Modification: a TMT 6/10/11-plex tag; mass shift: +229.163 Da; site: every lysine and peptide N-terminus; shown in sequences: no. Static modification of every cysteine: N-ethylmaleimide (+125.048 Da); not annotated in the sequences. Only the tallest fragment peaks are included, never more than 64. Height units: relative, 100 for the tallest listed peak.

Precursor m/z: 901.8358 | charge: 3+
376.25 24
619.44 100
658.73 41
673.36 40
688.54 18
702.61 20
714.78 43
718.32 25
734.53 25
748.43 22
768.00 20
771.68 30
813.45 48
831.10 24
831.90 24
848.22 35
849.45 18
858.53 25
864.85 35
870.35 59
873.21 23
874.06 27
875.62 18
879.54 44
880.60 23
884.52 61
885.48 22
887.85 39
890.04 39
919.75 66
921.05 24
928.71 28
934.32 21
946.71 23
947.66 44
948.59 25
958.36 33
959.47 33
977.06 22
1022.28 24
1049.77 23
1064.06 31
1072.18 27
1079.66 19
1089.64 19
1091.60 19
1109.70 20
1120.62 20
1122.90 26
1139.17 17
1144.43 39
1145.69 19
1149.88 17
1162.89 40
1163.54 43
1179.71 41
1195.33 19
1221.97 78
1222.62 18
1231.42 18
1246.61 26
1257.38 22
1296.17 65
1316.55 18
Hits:
* LGLTAQPELYLLNTVDADSVVSR (prob. 0.60)
Measured neutral mass: 2702.486 Da
Explained peaks: b11²⁺ at 714.78 | b12²⁺ at 771.68 | b6 at 813.45 | y8 at 848.22 | b15-H2O²⁺ at 919.75 | b15²⁺ at 928.71 | y9 at 947.66 | y9 13C at 948.59 | b16-H2O²⁺ at 977.06 | b19²⁺ at 1122.90 | b21²⁺ at 1221.97

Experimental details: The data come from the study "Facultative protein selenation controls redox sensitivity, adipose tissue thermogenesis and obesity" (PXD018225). Sample organism: Mus musculus. Proteins were digested with trypsin. Spectra were recorded on LTQ Orbitrap Velos using CID fragmentation. The fragment scans are low resolution (about ±0.5 m/z).